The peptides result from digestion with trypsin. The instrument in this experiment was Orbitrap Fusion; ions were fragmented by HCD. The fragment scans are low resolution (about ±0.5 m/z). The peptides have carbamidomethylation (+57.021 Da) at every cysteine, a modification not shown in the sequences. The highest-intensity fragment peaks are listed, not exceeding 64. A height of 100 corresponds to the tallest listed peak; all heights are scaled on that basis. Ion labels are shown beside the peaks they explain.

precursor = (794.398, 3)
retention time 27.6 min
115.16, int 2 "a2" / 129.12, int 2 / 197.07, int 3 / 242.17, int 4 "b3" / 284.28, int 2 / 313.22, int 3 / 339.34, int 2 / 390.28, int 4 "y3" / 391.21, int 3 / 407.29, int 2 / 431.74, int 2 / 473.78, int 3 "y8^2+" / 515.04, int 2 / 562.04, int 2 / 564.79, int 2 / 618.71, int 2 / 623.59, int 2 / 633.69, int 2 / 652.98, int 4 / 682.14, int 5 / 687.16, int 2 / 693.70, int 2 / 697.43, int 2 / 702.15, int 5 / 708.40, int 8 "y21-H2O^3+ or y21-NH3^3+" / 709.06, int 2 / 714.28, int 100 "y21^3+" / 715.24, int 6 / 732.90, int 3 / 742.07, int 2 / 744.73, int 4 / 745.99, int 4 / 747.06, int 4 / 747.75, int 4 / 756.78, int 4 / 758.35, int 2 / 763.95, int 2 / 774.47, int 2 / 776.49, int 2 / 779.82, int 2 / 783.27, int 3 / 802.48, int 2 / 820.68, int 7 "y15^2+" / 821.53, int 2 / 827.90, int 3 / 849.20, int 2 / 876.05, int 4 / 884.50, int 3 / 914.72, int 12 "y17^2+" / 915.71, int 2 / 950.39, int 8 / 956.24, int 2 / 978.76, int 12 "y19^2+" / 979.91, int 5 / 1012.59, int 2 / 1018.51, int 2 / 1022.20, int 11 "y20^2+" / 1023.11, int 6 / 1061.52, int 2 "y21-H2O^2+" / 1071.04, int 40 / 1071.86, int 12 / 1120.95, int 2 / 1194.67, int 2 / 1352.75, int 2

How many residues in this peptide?
24 amino acid residues.

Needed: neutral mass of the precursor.
Mass (neutral) 2380.172 Da, computed as (m/z − 1.00728) × 3.

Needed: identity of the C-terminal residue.
That is arginine (R).

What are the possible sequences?
1) AAVPSGASTGAHEAVELRDGDKSR (0.99)